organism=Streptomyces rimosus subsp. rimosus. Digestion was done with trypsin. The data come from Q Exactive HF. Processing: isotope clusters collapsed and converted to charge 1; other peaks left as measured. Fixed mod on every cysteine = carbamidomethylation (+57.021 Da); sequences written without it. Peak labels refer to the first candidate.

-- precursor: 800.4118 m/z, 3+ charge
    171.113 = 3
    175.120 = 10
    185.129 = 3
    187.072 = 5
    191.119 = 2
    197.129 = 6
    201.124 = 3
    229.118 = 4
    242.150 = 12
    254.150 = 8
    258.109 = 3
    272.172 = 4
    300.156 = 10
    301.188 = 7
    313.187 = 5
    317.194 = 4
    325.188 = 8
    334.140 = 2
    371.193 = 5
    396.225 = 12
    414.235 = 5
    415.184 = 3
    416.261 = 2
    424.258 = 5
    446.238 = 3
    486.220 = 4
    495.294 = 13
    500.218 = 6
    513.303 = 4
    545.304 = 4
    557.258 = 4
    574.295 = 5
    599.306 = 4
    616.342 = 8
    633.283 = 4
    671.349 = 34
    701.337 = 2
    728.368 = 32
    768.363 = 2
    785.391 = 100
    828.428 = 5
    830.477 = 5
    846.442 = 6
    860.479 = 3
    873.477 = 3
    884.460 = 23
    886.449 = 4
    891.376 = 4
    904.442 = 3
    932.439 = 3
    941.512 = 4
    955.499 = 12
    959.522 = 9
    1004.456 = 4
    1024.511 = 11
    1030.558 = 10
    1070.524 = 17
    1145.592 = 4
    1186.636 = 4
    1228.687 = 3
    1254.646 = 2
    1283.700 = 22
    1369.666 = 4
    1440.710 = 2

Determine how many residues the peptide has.
A total of 26 residues.

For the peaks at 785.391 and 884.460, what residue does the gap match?
The residue mass of valine (V) is 99.068, which matches the gap of 99.069.

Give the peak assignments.
175.12 -> y_1, 317.19 -> y_3, 446.24 -> y_4, 574.30 -> y_6, 671.35 -> y_7, 728.37 -> y_8, 785.39 -> y_9, 884.46 -> y_10, 955.50 -> y_11, 1070.52 -> y_12, 1254.65 -> y_14, 1369.67 -> y_15, 1440.71 -> y_16, 242.15 -> b_3, 313.19 -> b_4, 414.24 -> b_5, 513.30 -> b_6, 846.44 -> b_9, 959.52 -> b_10, 1030.56 -> b_11, 1145.59 -> b_12, 768.36 -> y_9-NH3, 396.23 -> b_5-H2O, 495.29 -> b_6-H2O, 828.43 -> b_9-H2O, 941.51 -> b_10-H2O, 171.11 -> int. AV, 185.13 -> int. AL, 187.07 -> int. DA, 201.12 -> int. TV, 229.12 -> int. LD, 258.11 -> int. ADA, 300.16 -> int. DAL, 334.14 -> int. FDA, 371.19 -> int. DALA, 415.18 -> int. DALD

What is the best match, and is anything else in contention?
{"AAVATVFDALADALDAVGGPGAEAAR": "very high, 99%"}

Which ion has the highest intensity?
That's y_9 at m/z 785.391, in other words the last 9 residues (GGPGAEAAR), charge 1+.